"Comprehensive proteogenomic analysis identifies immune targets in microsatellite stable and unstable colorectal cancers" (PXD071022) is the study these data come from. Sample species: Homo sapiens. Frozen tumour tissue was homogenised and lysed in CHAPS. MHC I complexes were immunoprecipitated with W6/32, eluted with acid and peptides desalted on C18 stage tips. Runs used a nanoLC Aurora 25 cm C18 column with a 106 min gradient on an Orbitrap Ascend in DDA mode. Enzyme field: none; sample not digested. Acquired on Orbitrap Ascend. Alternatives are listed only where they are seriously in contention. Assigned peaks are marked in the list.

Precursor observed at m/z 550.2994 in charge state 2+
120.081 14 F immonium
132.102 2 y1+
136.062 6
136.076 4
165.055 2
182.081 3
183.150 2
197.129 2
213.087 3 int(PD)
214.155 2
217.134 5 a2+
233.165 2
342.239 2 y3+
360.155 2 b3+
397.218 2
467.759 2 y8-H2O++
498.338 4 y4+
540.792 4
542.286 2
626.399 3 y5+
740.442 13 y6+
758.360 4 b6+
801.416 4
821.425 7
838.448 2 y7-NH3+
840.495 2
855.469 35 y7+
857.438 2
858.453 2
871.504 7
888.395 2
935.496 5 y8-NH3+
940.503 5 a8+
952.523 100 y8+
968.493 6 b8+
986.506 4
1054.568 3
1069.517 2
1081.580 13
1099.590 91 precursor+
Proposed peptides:
1) FPDNQRPLL: 99%
PTMs: none | Formula: C50H78N14O14 | Calculated mass: 1098.5822 Da | Precursor error: +1.9 ppm | Matched intensity: 79% | Bond coverage: 7 of 8 | Protein match: ETS translocation variant 1 (ETV1, P50549) | Protein's organism: Homo sapiens | Observed mass: 1098.584 Da | Order taken from the database: P7-L8